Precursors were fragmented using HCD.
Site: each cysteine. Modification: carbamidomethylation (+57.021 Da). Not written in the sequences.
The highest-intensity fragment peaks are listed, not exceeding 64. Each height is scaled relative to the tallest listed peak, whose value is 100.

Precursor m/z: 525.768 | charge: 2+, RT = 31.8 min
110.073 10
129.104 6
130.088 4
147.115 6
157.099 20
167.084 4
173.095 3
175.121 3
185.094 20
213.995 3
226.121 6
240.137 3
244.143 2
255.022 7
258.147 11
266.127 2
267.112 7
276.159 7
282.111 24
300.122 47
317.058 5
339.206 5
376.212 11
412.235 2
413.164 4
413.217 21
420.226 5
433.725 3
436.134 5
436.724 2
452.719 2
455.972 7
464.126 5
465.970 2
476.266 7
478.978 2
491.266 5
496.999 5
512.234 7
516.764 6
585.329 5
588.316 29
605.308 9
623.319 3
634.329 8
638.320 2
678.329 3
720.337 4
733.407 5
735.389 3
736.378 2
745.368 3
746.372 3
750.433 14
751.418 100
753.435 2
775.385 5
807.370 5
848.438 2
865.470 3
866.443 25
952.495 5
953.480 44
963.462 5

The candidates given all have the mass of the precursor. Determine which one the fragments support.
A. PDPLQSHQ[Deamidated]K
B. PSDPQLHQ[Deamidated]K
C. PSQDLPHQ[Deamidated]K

Result: B, PSDPQLHQ[Deamidated]K.

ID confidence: 0.99
Ions assigned:
- 147.115: y1
- 276.159: y2
- 413.217: y3
- 751.418: y6
- 376.212: y6++
- 866.443: y7
- 433.725: y7++
- 953.480: y8
- 185.094: b2
- 300.122: b3
- 638.320: b6
- 775.385: b7
- 452.719: b8++
- 129.104: y1-H2O
- 130.088: y1-NH3
- 258.147: y2-H2O
- 848.438: y7-H2O
- 167.084: b2-H2O
- 282.111: b3-H2O
- 157.099: a2
- 516.764: parent-H2O++
- 226.121: internal-PQ
- 267.112: internal-HQ[Deamidated]
- 339.206: internal-PQL
- 476.266: internal-PQLH
- 605.308: internal-PQLHQ[Deamidated]
- 110.073: immonium H